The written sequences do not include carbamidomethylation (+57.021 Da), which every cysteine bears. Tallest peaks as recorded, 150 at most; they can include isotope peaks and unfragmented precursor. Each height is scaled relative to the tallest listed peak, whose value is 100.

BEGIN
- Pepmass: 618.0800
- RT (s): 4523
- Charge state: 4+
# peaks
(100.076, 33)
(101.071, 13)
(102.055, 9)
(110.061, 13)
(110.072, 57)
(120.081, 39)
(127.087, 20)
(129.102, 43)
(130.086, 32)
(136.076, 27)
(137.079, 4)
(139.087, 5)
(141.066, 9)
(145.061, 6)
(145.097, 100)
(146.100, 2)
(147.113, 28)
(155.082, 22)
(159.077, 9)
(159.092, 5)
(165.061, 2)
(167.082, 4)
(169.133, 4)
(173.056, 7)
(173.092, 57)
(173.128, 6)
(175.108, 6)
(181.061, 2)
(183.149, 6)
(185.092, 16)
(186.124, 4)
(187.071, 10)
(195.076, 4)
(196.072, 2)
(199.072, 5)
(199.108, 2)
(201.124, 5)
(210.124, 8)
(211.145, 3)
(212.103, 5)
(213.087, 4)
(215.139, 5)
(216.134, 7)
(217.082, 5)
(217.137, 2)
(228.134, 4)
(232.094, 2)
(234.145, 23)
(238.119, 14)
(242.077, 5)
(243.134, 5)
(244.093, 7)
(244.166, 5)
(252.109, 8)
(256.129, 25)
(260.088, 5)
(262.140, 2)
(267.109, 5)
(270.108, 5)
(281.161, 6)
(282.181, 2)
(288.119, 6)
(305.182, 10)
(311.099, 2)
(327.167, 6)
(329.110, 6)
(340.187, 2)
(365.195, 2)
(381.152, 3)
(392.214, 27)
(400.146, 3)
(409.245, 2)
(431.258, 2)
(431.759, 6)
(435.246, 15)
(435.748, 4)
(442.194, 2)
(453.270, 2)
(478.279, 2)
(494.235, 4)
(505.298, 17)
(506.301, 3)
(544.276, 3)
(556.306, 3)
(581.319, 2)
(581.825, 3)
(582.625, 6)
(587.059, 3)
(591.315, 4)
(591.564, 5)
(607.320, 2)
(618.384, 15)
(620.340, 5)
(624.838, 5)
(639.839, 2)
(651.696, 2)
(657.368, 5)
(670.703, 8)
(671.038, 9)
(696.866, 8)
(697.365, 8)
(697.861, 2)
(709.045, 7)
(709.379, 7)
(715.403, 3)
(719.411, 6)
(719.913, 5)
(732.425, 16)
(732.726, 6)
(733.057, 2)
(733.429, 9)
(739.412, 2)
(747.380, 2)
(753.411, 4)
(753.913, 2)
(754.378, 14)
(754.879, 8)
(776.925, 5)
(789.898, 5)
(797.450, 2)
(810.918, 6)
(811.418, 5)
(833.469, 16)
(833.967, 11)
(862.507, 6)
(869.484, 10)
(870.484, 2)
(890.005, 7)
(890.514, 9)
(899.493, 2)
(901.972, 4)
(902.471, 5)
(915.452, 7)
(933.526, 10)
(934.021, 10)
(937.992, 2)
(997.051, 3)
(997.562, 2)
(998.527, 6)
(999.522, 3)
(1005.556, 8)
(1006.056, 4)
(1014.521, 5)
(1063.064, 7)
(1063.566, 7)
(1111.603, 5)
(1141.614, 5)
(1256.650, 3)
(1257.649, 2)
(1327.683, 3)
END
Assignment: ATTADGSSILDRAVIEHNLLSASK
ID confidence: 99%
Competing matches: none close
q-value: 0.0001 | Source protein: COP9 signalosome complex subunit 4 (Cops4, O88544) | Species: Mus musculus | Order not fixed by the main ion series: A1-T2, R12-V14, N18-L19
Annotation: {"147.113": "y1", "234.145": "y2", "305.182": "y3", "392.214": "y4", "505.298": "y5", "732.425": "y7", "869.484": "y8", "435.246": "y8^2", "998.527": "y9", "1111.603": "y10", "556.306": "y10^2", "719.411": "y13^2", "776.925": "y14^2", "833.469": "y15^2", "890.005": "y16^2", "933.526": "y17^2", "651.696": "y18^3", "1005.556": "y19^2", "670.703": "y19^3", "1063.064": "y20^2", "709.045": "y20^3", "732.726": "y21^3", "173.092": "b2", "129.102": "y1-H2O", "130.086": "y1-NH3", "216.134": "y2-H2O", "715.403": "y7-NH3", "155.082": "b2-H2O", "256.129": "b3-H2O", "327.167": "b4-H2O", "442.194": "b5-H2O", "145.097": "a2", "141.066": "SA-H2O internal", "145.061": "GS internal", "159.077": "SA internal", "173.056": "DG internal", "173.128": "SI-CO internal", "187.071": "AD internal", "201.124": "SI internal", "215.139": "IE-CO internal", "228.134": "NL internal", "232.094": "GSS internal", "242.077": "DGS-H2O internal", "243.134": "IE internal", "244.093": "ADG internal", "252.109": "HN internal", "260.088": "DGS internal", "267.109": "EH internal", "270.108": "TAD-H2O internal", "288.119": "TAD internal", "365.195": "HNL internal", "381.152": "EHN internal", "478.279": "HNLL internal", "494.235": "IEHN internal", "102.055": "E immonium", "110.072": "H immonium", "146.100": "a2+i", "217.137": "y2-H2O+i", "435.748": "y8^2+i", "506.301": "y5+i", "671.038": "y19^3+i", "709.379": "y20^3+i", "719.913": "y13^2+i", "733.057": "y21^3+i", "733.429": "y7+i", "833.967": "y15^2+i", "870.484": "y8+i", "890.514": "y16^2+i", "934.021": "y17^2+i", "999.522": "y9+i", "1006.056": "y19^2+i", "1063.566": "y20^2+i"}

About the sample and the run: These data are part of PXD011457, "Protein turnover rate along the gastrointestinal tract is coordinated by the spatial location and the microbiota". Species sampled: Mus musculus. Sample conditions: fraction: SAX fraction pH 3. Digestion: trypsin. The fragments were produced by HCD.